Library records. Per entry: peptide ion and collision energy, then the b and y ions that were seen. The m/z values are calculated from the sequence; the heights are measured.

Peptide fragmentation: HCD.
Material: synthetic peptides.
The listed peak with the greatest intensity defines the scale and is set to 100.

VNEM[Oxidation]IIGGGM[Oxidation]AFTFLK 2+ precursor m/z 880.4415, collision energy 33
peak 147.1128 22 y1
peak 214.1186 41 b2
peak 260.1969 17 y2
peak 343.1612 66 b3
peak 407.2653 24 y3
peak 490.1966 62 b4
peak 494.2520 4 y9++
peak 508.3130 38 y4
peak 603.2807 25 b5
peak 655.3813 20 y5
peak 716.3647 4 b6
peak 726.4185 13 y6
peak 873.4539 5 y7
peak 930.4753 8 y8
peak 987.4968 19 y9
peak 1044.5183 100 y10
peak 1157.6023 61 y11
peak 1270.6864 16 y12
peak 1417.7218 2 y13

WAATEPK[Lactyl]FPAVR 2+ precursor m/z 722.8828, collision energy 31
peak 175.1190 34 y1
peak 258.1237 38 b2
peak 274.1874 2 y2
peak 329.1608 18 b3
peak 345.2245 3 y3
peak 430.2085 13 b4
peak 442.2773 17 y4
peak 443.7609 31 y7++
peak 508.2822 1 y8++
peak 559.2511 12 b5
peak 586.2928 7 b10++
peak 656.3038 1 b6
peak 789.4617 12 y6
peak 856.4199 1 b7
peak 886.5145 100 y7
peak 1003.4883 1 b8
peak 1015.5571 18 y8
peak 1116.6047 13 y9
peak 1187.6418 24 y10
peak 1258.6790 7 y11

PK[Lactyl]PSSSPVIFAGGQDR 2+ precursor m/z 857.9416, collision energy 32
peak 175.1190 8 y1
peak 290.1459 1 y2
peak 298.1761 100 b2
peak 395.2289 1 b3
peak 418.2045 1 y3
peak 475.2259 1 y4
peak 482.2609 4 b4
peak 483.2687 1 b9++
peak 530.2827 1 y10++
peak 532.2474 4 y5
peak 569.2930 2 b5
peak 573.7988 1 y11++
peak 603.2845 5 y6
peak 617.3148 1 y12++
peak 656.3250 2 b6
peak 709.3572 7 y14++
peak 750.3529 8 y7
peak 753.3777 1 b7
peak 809.4152 6 y15++
peak 852.4462 1 b8
peak 863.4370 5 y8
peak 962.5054 2 y9
peak 965.5302 1 b9
peak 1059.5582 23 y10
peak 1112.5986 1 b10
peak 1146.5902 7 y11
peak 1233.6222 6 y12
peak 1320.6543 5 y13
peak 1417.7070 89 y14
peak 1617.8231 1 y15

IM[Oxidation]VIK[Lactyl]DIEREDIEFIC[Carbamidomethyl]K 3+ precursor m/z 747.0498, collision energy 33
peak 147.1128 71 y1
peak 261.1267 100 b2
peak 360.1952 42 b3
peak 1543.8036 19 b12
peak 1672.8462 35 b13

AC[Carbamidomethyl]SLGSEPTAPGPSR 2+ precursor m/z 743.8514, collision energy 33
peak 175.1190 15 y1
peak 232.0750 18 b2
peak 319.1071 17 b3
peak 391.7114 2 y8++
peak 416.2252 5 y4
peak 513.2780 49 y5
peak 584.3151 9 y6
peak 685.3628 3 y7
peak 708.3328 3 y14++
peak 782.4155 100 y8
peak 911.4581 16 y9
peak 998.4902 24 y10
peak 1055.5116 70 y11
peak 1128.4990 2 b12
peak 1168.5957 14 y12
peak 1255.6277 28 y13

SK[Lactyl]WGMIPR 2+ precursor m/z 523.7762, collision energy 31
peak 175.1190 14 y1
peak 272.1717 24 y2
peak 288.1554 47 b2
peak 380.2021 2 y6++
peak 385.2558 4 y3
peak 474.2347 8 b3
peak 480.2602 2 y7++
peak 516.2963 7 y4
peak 531.2562 2 b4
peak 573.3177 53 y5
peak 662.2966 2 b5
peak 759.3970 100 y6
peak 959.5131 1 y7

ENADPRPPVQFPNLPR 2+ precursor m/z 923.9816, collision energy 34
peak 175.1190 7 y1
peak 244.0928 1 b2
peak 272.1717 3 y2
peak 315.1299 1 b3
peak 385.2558 1 y3
peak 534.3035 1 y9++
peak 582.8298 8 y10++
peak 596.3515 2 y5
peak 660.8804 1 y11++
peak 683.3107 2 b6
peak 709.4068 100 y12++
peak 743.4199 1 y6
peak 859.4603 1 y15++
peak 871.4785 1 y7
peak 970.5469 1 y8
peak 1067.5996 2 y9
peak 1104.5432 1 b10
peak 1164.6523 22 y10
peak 1251.6117 1 b11

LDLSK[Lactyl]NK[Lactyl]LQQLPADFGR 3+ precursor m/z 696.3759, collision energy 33
peak 175.1190 18 y1
peak 229.1183 12 b2
peak 232.1404 2 y2
peak 283.1401 2 y5++
peak 331.6665 11 y6++
peak 342.2024 4 b3
peak 379.2088 29 y3
peak 388.2085 2 y7++
peak 472.2584 4 b7++
peak 494.2358 7 y4
peak 565.2729 9 y5
peak 592.8297 2 b9++
peak 629.3505 2 b5
peak 656.8590 2 b10++
peak 662.3256 100 y6
peak 743.3934 4 b6
peak 775.4097 17 y7
peak 797.4460 1 b13++
peak 903.4683 12 y8
peak 943.5095 10 b7
peak 1031.5269 7 y9
peak 1056.5935 4 b8
peak 1144.6110 2 y10
peak 1312.7107 2 b10

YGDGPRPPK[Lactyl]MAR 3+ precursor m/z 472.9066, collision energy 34
peak 175.1190 14 y1
peak 221.0921 6 b2
peak 246.1561 1 y2
peak 289.1600 2 y4++
peak 336.1190 2 b3
peak 337.6863 1 y5++
peak 377.1966 3 y3
peak 386.2127 8 y6++
peak 464.2633 2 y7++
peak 512.7897 12 y8++
peak 541.3004 100 y9++
peak 577.3126 1 y4
peak 598.8138 18 y10++
peak 627.3246 66 y11++
peak 646.2944 1 b6
peak 674.3654 6 y5
peak 771.4182 27 y6

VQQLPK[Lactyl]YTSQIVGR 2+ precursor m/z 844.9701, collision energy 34
peak 175.1190 21 y1
peak 228.1343 24 b2
peak 232.1404 5 y2
peak 331.2088 3 y3
peak 356.1928 28 b3
peak 469.2769 5 b4
peak 610.8353 16 y10++
peak 659.3835 3 y6
peak 760.4312 8 y7
peak 923.4945 11 y8
peak 1123.6106 4 y9
peak 1220.6633 100 y10
peak 1333.7474 15 y11
peak 1461.8060 9 y12

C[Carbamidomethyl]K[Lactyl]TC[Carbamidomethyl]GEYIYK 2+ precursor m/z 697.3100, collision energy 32
peak 147.1128 100 y1
peak 310.1761 40 y2
peak 423.2602 13 y3
peak 466.7128 2 y7++
peak 586.3235 22 y4
peak 617.2946 2 y9++
peak 772.3876 3 y6

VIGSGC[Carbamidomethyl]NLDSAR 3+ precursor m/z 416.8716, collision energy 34
peak 175.1190 42 y1
peak 213.1598 19 b2
peak 246.1561 9 y2
peak 333.1881 88 y3
peak 414.2347 6 b5
peak 448.2150 100 y4
peak 561.2991 27 y5
peak 574.2654 6 b6
peak 675.3420 22 y6

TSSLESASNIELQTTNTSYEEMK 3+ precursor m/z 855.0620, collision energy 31
peak 147.1128 37 y1
peak 189.0870 52 b2
peak 276.1190 22 b3
peak 278.1533 52 y2
peak 407.1959 29 y3
peak 518.2457 44 b5
peak 536.2385 34 y4
peak 551.7397 2 y9++
peak 605.2777 14 b6
peak 676.3148 4 b7
peak 699.3018 22 y5
peak 763.3469 7 b8
peak 786.3339 44 y6
peak 877.3898 27 b9
peak 887.3815 64 y7
peak 990.4738 31 b10
peak 1001.4244 53 y8
peak 1102.4722 71 y9
peak 1119.5165 17 b11
peak 1203.5198 100 y10
peak 1231.5656 1 y22++
peak 1232.6005 22 b12
peak 1331.5784 12 y11
peak 1444.6625 6 y12
peak 1573.7051 11 y13